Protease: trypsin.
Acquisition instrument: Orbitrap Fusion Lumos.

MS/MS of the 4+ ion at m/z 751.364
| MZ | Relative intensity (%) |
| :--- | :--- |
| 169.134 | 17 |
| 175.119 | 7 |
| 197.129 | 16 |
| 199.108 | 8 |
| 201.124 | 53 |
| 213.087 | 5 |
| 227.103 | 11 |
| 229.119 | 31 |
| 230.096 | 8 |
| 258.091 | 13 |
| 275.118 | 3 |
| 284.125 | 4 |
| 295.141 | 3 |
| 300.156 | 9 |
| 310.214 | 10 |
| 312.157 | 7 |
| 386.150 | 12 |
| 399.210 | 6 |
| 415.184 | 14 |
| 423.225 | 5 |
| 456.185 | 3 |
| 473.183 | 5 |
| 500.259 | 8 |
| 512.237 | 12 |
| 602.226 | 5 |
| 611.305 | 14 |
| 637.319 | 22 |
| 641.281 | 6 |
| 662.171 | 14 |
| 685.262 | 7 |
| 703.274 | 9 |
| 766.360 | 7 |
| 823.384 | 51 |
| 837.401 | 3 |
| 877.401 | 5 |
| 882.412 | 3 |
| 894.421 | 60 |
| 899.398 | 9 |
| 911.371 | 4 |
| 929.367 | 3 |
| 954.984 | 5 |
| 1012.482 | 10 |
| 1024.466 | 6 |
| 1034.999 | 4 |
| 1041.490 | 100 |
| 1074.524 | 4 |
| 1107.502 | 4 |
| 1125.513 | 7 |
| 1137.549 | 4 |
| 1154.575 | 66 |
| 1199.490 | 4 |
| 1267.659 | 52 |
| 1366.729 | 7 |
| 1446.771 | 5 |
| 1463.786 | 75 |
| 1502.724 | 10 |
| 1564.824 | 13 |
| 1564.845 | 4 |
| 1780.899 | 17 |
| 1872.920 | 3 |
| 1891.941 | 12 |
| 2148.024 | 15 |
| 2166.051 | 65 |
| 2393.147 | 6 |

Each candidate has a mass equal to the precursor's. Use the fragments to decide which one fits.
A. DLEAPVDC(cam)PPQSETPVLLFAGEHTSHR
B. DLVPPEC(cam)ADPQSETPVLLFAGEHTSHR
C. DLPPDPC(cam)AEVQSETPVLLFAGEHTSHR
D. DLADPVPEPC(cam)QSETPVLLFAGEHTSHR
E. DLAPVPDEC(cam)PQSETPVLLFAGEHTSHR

(D)
Series b and y, matched ions: 17 for A, 18 for B, 17 for C, 24 for D and 20 for E.

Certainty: almost certain
Ion assignments: int. PV-28 (169.134); y1 (175.119); int. PV (197.129); int. TP (199.108); a2 (201.124); int. DP (213.087); int. PE (227.103); b2 (229.119); int. PC(cam)-28 (230.096); int. PC(cam) (258.091); int. ADP (284.125); b3 (300.156); int. PVL (310.214); int. DPV (312.157); int. PC(cam)Q (386.150); y3 (399.210); b4 (415.184); y11^3 (423.225); int. PC(cam)QS (473.183); y4 (500.259); b5 (512.237); int. PC(cam)QSE (602.226); b6 (611.305); y5 (637.319); int. PC(cam)QSET (703.274); y6 (766.360); y7 (823.384); b8 (837.401); y8-17 (877.401); y8 (894.421); y17^2 (954.984); y9-17 (1024.466); y18^2 (1034.999); y9 (1041.490); y19-18^2 (1074.524); y10-17 (1137.549); y10 (1154.575); y11 (1267.659); y12 (1366.729); y13 (1463.786); y14 (1564.824); y16 (1780.899); y17-17 (1891.941); y19-18 (2148.024); y19 (2166.051)